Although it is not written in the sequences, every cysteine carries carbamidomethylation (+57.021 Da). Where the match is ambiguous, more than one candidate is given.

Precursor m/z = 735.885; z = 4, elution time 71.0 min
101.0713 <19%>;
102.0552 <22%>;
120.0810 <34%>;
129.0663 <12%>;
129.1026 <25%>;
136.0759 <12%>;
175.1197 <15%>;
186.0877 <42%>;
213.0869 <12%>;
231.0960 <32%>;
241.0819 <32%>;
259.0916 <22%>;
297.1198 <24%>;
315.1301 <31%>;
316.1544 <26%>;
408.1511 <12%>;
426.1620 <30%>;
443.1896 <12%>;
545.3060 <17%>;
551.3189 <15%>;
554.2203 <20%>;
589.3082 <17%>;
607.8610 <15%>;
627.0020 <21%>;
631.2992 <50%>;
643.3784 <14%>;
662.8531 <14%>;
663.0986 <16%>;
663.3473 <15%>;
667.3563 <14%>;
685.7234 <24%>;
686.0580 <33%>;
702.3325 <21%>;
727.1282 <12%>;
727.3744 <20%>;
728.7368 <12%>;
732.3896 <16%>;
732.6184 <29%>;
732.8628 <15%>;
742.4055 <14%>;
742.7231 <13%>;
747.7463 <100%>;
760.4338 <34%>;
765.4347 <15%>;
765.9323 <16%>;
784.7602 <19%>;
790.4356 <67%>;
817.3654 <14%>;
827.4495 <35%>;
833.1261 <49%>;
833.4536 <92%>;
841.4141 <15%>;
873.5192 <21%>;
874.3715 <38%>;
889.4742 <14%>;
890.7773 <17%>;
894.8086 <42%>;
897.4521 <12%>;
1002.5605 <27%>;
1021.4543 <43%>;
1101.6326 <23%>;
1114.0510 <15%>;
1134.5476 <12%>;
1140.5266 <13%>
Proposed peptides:
1) EEGQQQGEQRLQESVIVEISKEQIR (0.99)
Modifications: none; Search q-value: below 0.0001; Neutral mass: 2939.511 Da
Explained peaks:
m/z 747.7463: y19(3+)
m/z 833.4536: y21(3+) isotope
m/z 790.4356: y20(3+)
m/z 833.1261: y21(3+)
m/z 894.8086: y23(3+)
m/z 186.0877: int GQ
m/z 760.4338: y6
m/z 686.0580: y17(3+) isotope
m/z 231.0960: a2
m/z 241.0819: b2-18
m/z 315.1301: int EGQ
m/z 426.1620: b4-18
m/z 1002.5605: y8
m/z 297.1198: int EGQ-18
m/z 685.7234: y17(3+)
m/z 1101.6326: y9
m/z 102.0552: a1
m/z 259.0916: b2
m/z 873.5192: y7
m/z 554.2203: b5-18
m/z 101.0713: Q immonium
m/z 545.3060: y4
m/z 765.9323: y13(2+) isotope
m/z 175.1197: y1
m/z 551.3189: y9(2+)
m/z 607.8610: y10(2+)
m/z 765.4347: y13(2+)
m/z 1134.5476: b20(2+)
m/z 443.1896: int EGQQ
m/z 728.7368: y18(3+)

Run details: Conditions of this sample: material: tempeh; extract: SDS lysate, S-Trap tryptic peptides. The digesting enzyme was trypsin. How were the spectra acquired? On Orbitrap Exploris 480, using HCD.